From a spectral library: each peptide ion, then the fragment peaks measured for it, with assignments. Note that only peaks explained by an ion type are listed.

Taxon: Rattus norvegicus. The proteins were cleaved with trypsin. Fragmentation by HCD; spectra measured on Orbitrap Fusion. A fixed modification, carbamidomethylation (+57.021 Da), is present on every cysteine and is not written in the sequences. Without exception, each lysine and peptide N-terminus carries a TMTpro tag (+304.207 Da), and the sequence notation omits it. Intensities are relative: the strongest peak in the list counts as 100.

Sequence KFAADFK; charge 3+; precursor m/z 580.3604
120.081 (19) = Imm-F
305.214 (83) = intact tag
369.262 (19) = b1^2
442.796 (20) = b2^2
451.319 (94) = y1
478.314 (15) = b3^2
571.346 (37) = b5^2
598.388 (100) = y2
713.415 (31) = y3
737.516 (17) = b1
784.452 (26) = y4
855.487 (16) = y5
1002.557 (26) = y6
Est. probability: 0.99

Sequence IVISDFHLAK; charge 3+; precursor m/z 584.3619
120.081 (33) = Imm-F
223.155 (12) = int. HL-CO
251.150 (13) = int. HL
257.140 (12) = int. FH-CO
285.134 (32) = int. FH
298.140 (4) = int. ISD-H2O
305.214 (18) = intact tag
316.150 (4) = int. ISD
386.753 (5) = y4^2
390.303 (22) = a1
398.219 (11) = int. FHL
418.298 (68) = b1
451.320 (50) = y1
517.367 (65) = b2
522.357 (100) = y2
558.822 (9) = b7^2
630.451 (23) = b3
635.441 (48) = y3
717.483 (9) = b4
772.500 (6) = y4
814.499 (4) = b5-H2O
832.510 (85) = b5
951.582 (13) = a6
979.578 (35) = b6
Est. probability: 0.99

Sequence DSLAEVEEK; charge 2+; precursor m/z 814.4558
305.214 (31) = intact tag
420.241 (87) = b1
451.320 (68) = y1
479.278 (9) = a2
489.262 (6) = b2-H2O
507.273 (55) = b2
562.352 (7) = y2-H2O
580.362 (40) = y2
592.362 (26) = a3
602.346 (8) = b3-H2O
620.357 (56) = b3
663.398 (7) = a4
691.394 (64) = b4
709.405 (35) = y3
792.442 (13) = a5
808.473 (33) = y4
820.437 (100) = b5
891.508 (6) = a6
919.505 (42) = b6
937.516 (17) = y5
1008.555 (14) = y6
1048.546 (34) = b7
1177.589 (20) = b8
1208.666 (12) = y8
Est. probability: 0.99